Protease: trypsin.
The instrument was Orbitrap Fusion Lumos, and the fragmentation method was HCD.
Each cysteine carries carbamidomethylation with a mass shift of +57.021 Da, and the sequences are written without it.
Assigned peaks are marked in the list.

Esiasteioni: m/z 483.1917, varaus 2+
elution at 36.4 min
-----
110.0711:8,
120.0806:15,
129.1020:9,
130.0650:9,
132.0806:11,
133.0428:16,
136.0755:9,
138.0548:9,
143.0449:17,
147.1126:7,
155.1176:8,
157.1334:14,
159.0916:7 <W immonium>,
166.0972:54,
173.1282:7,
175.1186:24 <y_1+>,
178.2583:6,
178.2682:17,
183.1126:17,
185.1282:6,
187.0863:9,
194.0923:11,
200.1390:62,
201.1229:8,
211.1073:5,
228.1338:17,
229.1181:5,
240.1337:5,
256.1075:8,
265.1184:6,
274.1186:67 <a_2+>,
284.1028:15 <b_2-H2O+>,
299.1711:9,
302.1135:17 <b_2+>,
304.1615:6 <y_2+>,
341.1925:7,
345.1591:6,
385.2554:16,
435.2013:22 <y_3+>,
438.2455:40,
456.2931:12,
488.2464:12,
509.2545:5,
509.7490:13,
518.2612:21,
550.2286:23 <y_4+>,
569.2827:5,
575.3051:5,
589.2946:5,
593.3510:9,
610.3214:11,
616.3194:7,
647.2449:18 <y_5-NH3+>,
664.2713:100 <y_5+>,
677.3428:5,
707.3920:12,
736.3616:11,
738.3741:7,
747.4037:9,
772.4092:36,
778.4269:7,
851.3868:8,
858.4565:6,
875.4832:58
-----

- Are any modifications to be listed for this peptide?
  Nope.

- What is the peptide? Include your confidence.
  DWNDMER
Estimated probability: 99%

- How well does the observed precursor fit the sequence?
  The calculated m/z equals 483.1927; accordingly, the error equals -2.1 ppm.

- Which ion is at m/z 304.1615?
  m/z 304.1615 represents y_2+, namely the last 2 residues (ER), charge 1+.

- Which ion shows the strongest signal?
  The peak at m/z 664.2713 is assigned to y_5+, which represents the last 5 residues (NDMER), charge 1+.

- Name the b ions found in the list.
  b2.